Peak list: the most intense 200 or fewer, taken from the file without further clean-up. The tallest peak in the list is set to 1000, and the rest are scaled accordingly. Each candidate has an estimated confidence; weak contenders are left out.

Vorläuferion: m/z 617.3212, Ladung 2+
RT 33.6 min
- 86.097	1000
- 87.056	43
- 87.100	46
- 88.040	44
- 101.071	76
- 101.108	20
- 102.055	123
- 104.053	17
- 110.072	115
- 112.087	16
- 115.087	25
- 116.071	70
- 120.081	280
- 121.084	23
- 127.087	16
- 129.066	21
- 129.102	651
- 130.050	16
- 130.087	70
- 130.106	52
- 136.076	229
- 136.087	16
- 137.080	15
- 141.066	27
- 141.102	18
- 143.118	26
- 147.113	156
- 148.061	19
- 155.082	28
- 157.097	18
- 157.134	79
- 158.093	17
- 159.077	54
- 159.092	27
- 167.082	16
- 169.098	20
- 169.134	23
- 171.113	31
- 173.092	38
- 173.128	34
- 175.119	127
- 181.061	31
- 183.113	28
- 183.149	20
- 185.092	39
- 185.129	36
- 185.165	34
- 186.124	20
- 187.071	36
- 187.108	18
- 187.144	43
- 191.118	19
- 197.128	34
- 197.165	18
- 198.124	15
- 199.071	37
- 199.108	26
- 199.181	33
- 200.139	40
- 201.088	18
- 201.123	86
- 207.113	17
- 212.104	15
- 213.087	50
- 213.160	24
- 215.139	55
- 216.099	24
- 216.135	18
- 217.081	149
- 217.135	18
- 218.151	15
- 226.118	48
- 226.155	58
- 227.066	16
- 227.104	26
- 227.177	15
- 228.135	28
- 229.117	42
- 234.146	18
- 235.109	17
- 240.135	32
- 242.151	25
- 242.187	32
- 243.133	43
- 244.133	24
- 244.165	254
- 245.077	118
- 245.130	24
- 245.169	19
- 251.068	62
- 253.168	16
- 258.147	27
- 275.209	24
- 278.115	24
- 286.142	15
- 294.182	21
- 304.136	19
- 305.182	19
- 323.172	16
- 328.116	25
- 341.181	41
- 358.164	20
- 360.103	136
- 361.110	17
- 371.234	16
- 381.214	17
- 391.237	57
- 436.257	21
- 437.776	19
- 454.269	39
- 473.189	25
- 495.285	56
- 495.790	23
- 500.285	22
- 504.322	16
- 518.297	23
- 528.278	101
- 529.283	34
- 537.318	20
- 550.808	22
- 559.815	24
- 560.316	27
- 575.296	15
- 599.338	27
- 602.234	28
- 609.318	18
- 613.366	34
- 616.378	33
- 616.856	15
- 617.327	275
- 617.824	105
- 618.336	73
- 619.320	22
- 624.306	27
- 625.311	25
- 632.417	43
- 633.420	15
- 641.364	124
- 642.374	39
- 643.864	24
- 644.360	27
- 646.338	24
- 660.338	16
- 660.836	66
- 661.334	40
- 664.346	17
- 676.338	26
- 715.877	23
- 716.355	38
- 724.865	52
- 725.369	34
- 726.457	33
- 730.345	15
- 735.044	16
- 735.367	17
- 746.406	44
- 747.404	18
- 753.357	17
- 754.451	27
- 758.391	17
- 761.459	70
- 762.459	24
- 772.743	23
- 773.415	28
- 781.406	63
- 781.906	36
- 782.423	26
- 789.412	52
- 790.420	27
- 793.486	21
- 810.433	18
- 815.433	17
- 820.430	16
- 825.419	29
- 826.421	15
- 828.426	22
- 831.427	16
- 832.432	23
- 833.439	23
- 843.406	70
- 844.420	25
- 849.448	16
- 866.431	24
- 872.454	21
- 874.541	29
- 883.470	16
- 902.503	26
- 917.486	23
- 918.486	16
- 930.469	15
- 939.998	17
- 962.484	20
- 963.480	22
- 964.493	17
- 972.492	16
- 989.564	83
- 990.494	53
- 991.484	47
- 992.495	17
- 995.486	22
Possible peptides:
1. DEDLEKLFPK | 0.99
Modifications: none | Elemental formula: C56H88N12O19 | Bonds covered: 9 of 9 | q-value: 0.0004 | From protein: Thioredoxin domain-containing protein (pdam_00009060, A0A3M6T9B1) | Residues: 193-202 | Observed mass: 1232.628 Da
Fragment matches: 147.113 = y1, 244.165 = y2, 391.237 = y3, 504.322 = y4, 632.417 = y5, 761.459 = y6, 874.541 = y7, 437.776 = y7(2+), 989.564 = y8, 495.285 = y8(2+), 559.815 = y9(2+), 245.077 = b2, 360.103 = b3, 473.189 = b4, 602.234 = b5, 843.406 = b7, 990.494 = b8, 129.102 = y1-H2O, 130.087 = y1-NH3, 226.155 = y2-H2O, 550.808 = y9-H2O(2+), 227.066 = b2-H2O, 88.040 = a1, 217.081 = a2, 962.484 = a8, 617.327 = precursor(2+), 358.164 = EDL internal, 518.297 = EKLF internal, 86.097 = imm. L/I, 101.108 = imm. K, 102.055 = imm. E, 120.081 = imm. F, 87.100 = imm. L/I M+1, 121.084 = imm. F M+1, 130.106 = y1-H2O M+1, 245.169 = y2 M+1, 361.110 = b3 M+1, 495.790 = y8(2+) M+1, 560.316 = y9(2+) M+1, 617.824 = precursor(2+) M+1, 633.420 = y5 M+1, 762.459 = y6 M+1, 963.480 = a8 M+1

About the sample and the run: The sample was sourced from Pocillopora acuta. Proteolytic enzyme: trypsin. Instrument = Q Exactive HF; fragmentation = HCD.